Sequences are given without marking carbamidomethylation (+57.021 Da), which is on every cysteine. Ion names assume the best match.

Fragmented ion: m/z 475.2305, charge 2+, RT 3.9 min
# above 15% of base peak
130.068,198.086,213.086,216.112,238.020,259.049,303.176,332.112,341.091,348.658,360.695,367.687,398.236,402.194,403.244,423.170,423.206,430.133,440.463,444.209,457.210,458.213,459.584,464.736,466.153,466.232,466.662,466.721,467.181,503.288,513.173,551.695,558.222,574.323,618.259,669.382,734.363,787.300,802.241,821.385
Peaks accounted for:
mz,ion
303.176,y2
503.288,y4
574.323,y5
734.363,y6
367.687,y6++
821.385,y7
402.194,y7-H2O++
198.086,b2-H2O
430.133,b4-NH3
466.232,precursor-H2O++
466.721,precursor-NH3++
Putative IDs: {"QSCATVQR": 0.99}
Modified residues: only the fixed ones
Molecular formula: C36H64N14O14S
Precursor error: +1.8 ppm
Matched intensity: 34%
Source protein: DNA fragmentation factor subunit alpha (DFFA, O00273)
Location: 163-170
Taxon: Homo sapiens
Order not fixed by the main ion series: T5-V6, Q7-R8

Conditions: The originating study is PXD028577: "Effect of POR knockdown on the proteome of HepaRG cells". Sample: Homo sapiens. Proteomic effects of CRISPR/Cas9-mediated POR knockdown in the human hepatic cell line HepaRG were studied. Two independent POR knockdown lines were compared with a vector control line using label-free LC-MS/MS, with three biological replicates each. Conditions of this sample: strain: HepaRG; material: differentiated HepaRG cells. The peptides come from proteins digested with trypsin. The instrument in this experiment was 6550 iFunnel Q-TOF LC/MS.